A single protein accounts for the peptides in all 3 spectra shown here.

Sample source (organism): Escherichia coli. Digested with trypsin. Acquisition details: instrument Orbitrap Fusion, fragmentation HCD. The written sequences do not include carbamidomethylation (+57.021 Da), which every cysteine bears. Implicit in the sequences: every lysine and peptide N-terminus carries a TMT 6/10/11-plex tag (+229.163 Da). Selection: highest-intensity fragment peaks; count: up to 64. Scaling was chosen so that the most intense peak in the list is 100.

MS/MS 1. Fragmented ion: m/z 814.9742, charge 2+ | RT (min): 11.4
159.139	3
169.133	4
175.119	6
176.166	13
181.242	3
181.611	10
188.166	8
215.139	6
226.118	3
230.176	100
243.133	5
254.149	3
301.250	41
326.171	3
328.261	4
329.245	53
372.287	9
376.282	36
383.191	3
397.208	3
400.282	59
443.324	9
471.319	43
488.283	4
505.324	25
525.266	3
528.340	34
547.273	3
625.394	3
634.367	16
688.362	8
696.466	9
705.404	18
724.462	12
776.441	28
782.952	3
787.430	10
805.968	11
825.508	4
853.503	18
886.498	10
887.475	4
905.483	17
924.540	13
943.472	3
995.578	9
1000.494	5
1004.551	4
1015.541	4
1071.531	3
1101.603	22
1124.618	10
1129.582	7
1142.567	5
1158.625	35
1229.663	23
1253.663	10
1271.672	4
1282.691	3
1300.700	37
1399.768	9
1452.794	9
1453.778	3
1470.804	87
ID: VAAGPVEAAEEK - 0.99
Fragment annotation: internal-AGP = 226.118 | internal-GPV = 254.149 | a1 = 301.250 | internal-PVE = 326.171 | b1 = 329.245 | a2 = 372.287 | y1 = 376.282 | internal-PVEA = 397.208 | b2 = 400.282 | a3 = 443.324 | b3 = 471.319 | y2 = 505.324 | b4 = 528.340 | b5 = 625.394 | y3 = 634.367 | a6 = 696.466 | y4 = 705.404 | b6 = 724.462 | y5 = 776.441 | parent-H2O++ = 805.968 | a7 = 825.508 | b7 = 853.503 | y6-H2O = 887.475 | y6 = 905.483 | b8 = 924.540 | b9 = 995.578 | y7 = 1004.551 | y8 = 1101.603 | b10 = 1124.618 | y9 = 1158.625 | y10 = 1229.663 | b11 = 1253.663 | y11-H2O = 1282.691 | y11 = 1300.700

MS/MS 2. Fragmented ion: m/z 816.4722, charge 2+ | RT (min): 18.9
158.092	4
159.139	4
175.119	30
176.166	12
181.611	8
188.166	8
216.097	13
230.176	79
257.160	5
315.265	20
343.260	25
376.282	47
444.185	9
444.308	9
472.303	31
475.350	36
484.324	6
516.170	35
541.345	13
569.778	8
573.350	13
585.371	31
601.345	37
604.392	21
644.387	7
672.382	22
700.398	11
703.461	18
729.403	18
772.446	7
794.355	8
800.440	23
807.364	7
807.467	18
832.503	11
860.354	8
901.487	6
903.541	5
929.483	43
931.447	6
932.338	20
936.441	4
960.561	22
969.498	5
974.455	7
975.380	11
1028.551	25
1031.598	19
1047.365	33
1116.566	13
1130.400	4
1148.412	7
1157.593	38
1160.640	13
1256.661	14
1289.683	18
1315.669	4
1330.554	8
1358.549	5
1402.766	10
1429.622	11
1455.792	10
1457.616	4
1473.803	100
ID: LEEAGAEVEVK - 0.99
Fragment annotation: a1 = 315.265 | b1 = 343.260 | y1 = 376.282 | a2 = 444.308 | b2 = 472.303 | y2 = 475.350 | a3 = 573.350 | b3 = 601.345 | y3 = 604.392 | a4 = 644.387 | b4 = 672.382 | y4 = 703.461 | b5 = 729.403 | a6 = 772.446 | b6 = 800.440 | parent-H2O++ = 807.467 | y5 = 832.503 | a7 = 901.487 | y6 = 903.541 | b7 = 929.483 | y7 = 960.561 | b8 = 1028.551 | y8 = 1031.598 | b9 = 1157.593 | y9 = 1160.640 | b10 = 1256.661 | y10 = 1289.683

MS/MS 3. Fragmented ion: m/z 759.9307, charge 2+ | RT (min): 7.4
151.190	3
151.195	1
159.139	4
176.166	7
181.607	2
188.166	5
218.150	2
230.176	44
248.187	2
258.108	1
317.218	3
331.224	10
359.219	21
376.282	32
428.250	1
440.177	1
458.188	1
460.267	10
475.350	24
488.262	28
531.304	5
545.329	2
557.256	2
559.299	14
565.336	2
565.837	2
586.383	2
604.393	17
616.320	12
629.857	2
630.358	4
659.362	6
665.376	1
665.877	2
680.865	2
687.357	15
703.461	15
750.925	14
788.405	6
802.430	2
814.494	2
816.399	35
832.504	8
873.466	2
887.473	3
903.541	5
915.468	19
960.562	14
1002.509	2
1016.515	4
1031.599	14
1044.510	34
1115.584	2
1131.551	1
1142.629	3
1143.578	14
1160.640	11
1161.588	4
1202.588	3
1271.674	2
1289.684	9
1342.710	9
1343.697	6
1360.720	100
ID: EEAGAEVEVK - 0.99
Fragment annotation: internal-EAG = 258.108 | a1 = 331.224 | b1 = 359.219 | y1 = 376.282 | a2 = 460.267 | y2 = 475.350 | b2 = 488.262 | a3 = 531.304 | b3 = 559.299 | y3-H2O = 586.383 | y3 = 604.393 | b4 = 616.320 | a5 = 659.362 | b5 = 687.357 | y4 = 703.461 | parent-H2O++ = 750.925 | a6 = 788.405 | y5-H2O = 814.494 | b6 = 816.399 | y5 = 832.504 | a7 = 887.473 | y6 = 903.541 | b7 = 915.468 | y7 = 960.562 | a8 = 1016.515 | y8 = 1031.599 | b8 = 1044.510 | a9 = 1115.584 | y9-H2O = 1142.629 | b9 = 1143.578 | y9 = 1160.640

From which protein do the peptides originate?
Large ribosomal subunit protein bL12 (rplL, P0A7K4).

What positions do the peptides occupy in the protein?
VAAGPVEAAEEK (41-52), LEEAGAEVEVK (111-121), EEAGAEVEVK (112-121).

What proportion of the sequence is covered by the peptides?
Coverage: 23 of 121 residues, 19%.